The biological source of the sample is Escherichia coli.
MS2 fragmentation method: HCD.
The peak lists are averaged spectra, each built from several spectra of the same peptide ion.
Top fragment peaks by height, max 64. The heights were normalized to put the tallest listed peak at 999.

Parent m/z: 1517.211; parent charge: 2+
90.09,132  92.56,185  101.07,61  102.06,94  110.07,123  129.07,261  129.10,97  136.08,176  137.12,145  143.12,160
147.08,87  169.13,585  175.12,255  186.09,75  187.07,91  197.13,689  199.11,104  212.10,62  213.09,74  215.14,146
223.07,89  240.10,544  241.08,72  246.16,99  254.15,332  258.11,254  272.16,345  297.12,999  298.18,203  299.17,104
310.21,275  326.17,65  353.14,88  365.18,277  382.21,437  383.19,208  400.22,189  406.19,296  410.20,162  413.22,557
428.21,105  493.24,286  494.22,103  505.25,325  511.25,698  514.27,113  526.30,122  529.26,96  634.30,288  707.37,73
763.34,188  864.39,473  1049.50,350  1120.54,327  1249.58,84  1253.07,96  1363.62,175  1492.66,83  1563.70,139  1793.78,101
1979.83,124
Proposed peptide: EQGLTPVLCIGETEAENEAGKTEEVC[Carbamidomethyl]AR
How sure: confident, 99%
Elemental formula: C124H205N35O49S2
Explained intensity: 78%
Source protein: Triosephosphate isomerase (tpiA, P0A858)
Residues: 118-145
Residues the ladder does not order: E1-Q2, G3-L4, P6-E12, T13-E14, G20-K21
Assigned peaks: 175.12 -> y1; 246.16 -> y2; 406.19 -> y3; 505.25 -> y4; 634.30 -> y5; 763.34 -> y6; 864.39 -> y7; 1049.50 -> y9; 1120.54 -> y10; 1249.58 -> y11; 1363.62 -> y12; 1492.66 -> y13; 1563.70 -> y14; 1793.78 -> y16; 1253.07 -> y23^2; 258.11 -> b2; 428.21 -> b4; 529.26 -> b5; 240.10 -> b2-H2O; 241.08 -> b2-NH3; 297.12 -> b3-H2O; 410.20 -> b4-H2O; 511.25 -> b5-H2O; 707.37 -> b7-H2O; 102.06 -> a1; 400.22 -> a4; 129.07 -> int AG; 169.13 -> int PV-CO; 186.09 -> int QG; 187.07 -> int GE; 197.13 -> int PV; 199.11 -> int TP; 215.14 -> int LT; 254.15 -> int GLT-H2O; 272.16 -> int GLT; 298.18 -> int TPV; 299.17 -> int QGL; 310.21 -> int PVL; 413.22 -> int PVLC; 526.30 -> int PVLCI; 101.07 -> imm(Q)